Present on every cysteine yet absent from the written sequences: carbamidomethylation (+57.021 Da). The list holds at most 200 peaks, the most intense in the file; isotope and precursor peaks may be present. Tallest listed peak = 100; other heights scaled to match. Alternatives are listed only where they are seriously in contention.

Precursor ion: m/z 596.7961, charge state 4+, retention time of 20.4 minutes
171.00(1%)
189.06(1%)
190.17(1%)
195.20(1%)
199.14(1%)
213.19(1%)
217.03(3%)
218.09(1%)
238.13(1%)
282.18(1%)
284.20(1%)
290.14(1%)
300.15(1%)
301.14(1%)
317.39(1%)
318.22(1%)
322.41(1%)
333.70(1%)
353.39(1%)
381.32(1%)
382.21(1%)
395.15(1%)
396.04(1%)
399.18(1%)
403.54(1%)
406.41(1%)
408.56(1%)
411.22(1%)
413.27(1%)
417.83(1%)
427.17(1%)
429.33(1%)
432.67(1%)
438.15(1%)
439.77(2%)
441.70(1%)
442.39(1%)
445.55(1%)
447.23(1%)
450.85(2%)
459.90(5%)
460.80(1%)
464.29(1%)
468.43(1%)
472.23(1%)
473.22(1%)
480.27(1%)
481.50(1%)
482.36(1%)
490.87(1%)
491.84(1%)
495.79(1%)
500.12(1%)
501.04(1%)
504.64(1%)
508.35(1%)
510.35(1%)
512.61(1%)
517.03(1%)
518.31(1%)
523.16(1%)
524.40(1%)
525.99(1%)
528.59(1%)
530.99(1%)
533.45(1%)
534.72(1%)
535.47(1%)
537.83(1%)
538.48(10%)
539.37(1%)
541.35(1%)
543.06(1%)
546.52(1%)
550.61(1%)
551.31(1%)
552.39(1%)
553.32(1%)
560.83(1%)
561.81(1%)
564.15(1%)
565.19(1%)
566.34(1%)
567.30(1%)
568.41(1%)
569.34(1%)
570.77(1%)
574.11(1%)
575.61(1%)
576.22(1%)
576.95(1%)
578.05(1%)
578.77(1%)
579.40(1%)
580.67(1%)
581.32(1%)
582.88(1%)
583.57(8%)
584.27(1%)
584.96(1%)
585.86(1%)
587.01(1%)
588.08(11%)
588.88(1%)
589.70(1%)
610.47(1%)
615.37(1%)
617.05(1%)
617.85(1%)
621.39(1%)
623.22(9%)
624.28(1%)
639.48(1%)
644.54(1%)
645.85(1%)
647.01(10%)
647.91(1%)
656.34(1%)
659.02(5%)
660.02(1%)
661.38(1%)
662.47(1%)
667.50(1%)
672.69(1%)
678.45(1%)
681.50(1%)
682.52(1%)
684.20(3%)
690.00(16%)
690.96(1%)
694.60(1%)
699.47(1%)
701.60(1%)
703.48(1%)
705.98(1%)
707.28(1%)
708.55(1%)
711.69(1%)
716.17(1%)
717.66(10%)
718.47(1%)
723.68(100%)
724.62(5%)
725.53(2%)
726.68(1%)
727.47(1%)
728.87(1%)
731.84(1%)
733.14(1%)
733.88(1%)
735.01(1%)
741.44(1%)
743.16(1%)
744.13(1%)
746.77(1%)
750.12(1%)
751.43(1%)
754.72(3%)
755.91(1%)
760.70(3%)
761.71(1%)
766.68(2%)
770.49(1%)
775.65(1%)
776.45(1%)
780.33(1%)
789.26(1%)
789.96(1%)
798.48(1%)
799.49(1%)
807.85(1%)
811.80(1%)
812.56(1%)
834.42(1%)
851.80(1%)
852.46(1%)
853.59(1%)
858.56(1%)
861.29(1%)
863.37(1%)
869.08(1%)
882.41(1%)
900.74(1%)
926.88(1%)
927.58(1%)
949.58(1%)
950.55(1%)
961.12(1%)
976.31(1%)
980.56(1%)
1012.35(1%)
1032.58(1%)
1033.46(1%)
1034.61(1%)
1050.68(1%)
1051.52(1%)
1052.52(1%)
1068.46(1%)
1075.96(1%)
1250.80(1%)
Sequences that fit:
1) SETEAPREPAPVSDEKQTDVAK 90%
Modifications: none | Monoisotopic mass: 2383.1503 Da | Precursor error: +2.1 ppm | Cleavages seen: 7 of 21 | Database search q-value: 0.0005 | Residues the ladder does not order: S1-E2, T3-E4, P6-R7, E8-A10, V12-D14, E15-K22
Peak labels: 459.90 y8^2+, 659.02 y12^2+, 538.48 y15^3+, 623.22 y17^3+, 647.01 y18^3+, 723.68 y20^3+, 217.03 b2, 583.57 b11^2+, 690.00 y19^3+ or b19^3+

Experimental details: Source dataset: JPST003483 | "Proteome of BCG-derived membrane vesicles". Sampled organism(s): Mycobacterium tuberculosis variant bovis BCG. Sample conditions: strain: BCG; material: membrane vesicles; extract: SDS-PAGE in-gel tryptic digest. Proteins were proteolysed with trypsin. Analysis was carried out on LTQ Orbitrap Velos Pro. Expect fragment mass errors of up to 0.5 m/z.